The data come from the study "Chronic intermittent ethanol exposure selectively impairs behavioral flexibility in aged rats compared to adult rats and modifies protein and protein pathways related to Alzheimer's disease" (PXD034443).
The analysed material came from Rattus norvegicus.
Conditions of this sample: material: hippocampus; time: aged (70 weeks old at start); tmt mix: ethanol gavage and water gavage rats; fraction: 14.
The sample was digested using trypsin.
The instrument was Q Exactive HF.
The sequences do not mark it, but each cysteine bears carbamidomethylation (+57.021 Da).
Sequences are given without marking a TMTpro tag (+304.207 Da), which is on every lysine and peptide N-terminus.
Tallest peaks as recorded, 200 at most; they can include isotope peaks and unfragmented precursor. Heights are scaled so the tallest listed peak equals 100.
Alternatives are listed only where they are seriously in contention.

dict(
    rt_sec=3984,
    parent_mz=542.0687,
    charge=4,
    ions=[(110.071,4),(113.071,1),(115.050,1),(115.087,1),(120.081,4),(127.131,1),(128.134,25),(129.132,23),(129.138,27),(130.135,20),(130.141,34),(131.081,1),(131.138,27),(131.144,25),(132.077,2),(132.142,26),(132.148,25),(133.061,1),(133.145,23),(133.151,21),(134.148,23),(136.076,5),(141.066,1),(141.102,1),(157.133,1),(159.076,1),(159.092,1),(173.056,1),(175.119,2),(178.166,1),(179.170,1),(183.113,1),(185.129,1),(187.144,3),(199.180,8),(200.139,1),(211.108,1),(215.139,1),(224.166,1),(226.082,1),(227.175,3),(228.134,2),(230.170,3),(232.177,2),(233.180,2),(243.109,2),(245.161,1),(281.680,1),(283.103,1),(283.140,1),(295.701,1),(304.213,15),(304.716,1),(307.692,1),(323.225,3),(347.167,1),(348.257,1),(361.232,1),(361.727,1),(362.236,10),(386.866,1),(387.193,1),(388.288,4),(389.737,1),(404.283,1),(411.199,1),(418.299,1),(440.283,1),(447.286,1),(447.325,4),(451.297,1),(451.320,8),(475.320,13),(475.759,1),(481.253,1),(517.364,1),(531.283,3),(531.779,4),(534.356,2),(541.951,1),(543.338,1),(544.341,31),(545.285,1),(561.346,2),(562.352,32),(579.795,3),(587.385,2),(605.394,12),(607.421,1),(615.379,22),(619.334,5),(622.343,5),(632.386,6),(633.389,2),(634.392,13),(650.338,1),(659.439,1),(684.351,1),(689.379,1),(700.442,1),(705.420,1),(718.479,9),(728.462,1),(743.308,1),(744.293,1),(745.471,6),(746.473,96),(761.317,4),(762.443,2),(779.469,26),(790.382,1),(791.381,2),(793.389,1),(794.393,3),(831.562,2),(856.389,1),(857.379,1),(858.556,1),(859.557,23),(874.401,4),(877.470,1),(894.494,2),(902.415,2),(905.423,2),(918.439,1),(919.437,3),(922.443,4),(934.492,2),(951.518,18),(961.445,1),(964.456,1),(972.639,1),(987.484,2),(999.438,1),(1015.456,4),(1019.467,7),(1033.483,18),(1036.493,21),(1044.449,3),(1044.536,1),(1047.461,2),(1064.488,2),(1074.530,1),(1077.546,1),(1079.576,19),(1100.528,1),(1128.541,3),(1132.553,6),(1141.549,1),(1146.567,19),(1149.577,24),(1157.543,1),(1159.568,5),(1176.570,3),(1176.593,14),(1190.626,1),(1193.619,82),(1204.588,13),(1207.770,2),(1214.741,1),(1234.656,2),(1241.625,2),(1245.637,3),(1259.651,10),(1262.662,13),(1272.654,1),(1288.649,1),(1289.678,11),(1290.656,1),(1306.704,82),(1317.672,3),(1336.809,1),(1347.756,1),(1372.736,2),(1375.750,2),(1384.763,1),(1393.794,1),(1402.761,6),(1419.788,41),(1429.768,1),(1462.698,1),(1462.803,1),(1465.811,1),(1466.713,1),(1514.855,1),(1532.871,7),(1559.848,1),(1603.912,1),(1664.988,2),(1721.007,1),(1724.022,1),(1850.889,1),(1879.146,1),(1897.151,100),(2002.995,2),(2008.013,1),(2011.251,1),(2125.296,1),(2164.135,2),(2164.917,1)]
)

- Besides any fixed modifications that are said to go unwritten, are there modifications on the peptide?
  No, nothing to report.

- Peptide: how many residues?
  It has 15 residues.

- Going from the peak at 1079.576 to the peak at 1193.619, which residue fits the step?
  Peak-to-peak difference 114.043; matches asparagine (N), residue mass 114.043.

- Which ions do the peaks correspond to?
  reporter ion 127.131, reporter ion 128.134, reporter ion 129.132, reporter ion 129.138, reporter ion 130.135, reporter ion 130.141, SA-CO internal 131.081, reporter ion 131.138, reporter ion 131.144, reporter ion 132.142, reporter ion 132.148, reporter ion 133.145, reporter ion 133.151, reporter ion 134.148, SA-H2O internal 141.066, AL-CO internal 157.133, SA internal 159.076, GD internal 173.056, AL internal 185.129, LL-CO internal 199.180, LN-CO internal 200.139, LL internal 227.175, LN internal 228.134, NQ internal 243.109, y(2)-NH3²⁺ 295.701, y(2)²⁺ 304.213, y(2)²⁺ 13C 304.716, y(3)²⁺ 361.727, b(1) 362.236, a(2) 447.325, y(1) 451.320, b(2) 475.320, y(7)-H2O²⁺ 531.283, y(7)-NH3²⁺ 531.779, a(3) 534.356, b(3)-H2O 544.341, b(3) 562.352, y(2) 607.421, b(4)-H2O 615.379, y(3)-NH3 705.420, a(5) 718.479, b(5)-H2O 728.462, b(5) 746.473, y(4)-NH3 762.443, y(4) 779.469, a(6) 831.562, b(6) 859.557, y(5)-NH3 877.470, y(5) 894.494, y(6)-NH3 934.492, y(6) 951.518, b(7) 972.639, y(7) 1079.576, y(8)-NH3 1176.593, y(8) 1193.619, b(9) 1214.741, y(9)-NH3 1289.678, y(9) 1306.704, y(10)-NH3 1402.761, y(10) 1419.788, y(11)-H2O 1514.855, y(11) 1532.871, y(12) 1603.912

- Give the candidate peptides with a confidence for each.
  {"GISALLLNQGDGDRK": "99%"}

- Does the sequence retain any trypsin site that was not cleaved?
  Yes, 1; the enzyme did not cut after R14.

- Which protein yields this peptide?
  Sodium/calcium exchanger 2 (Slc8a2, P48768), residues 620 to 634.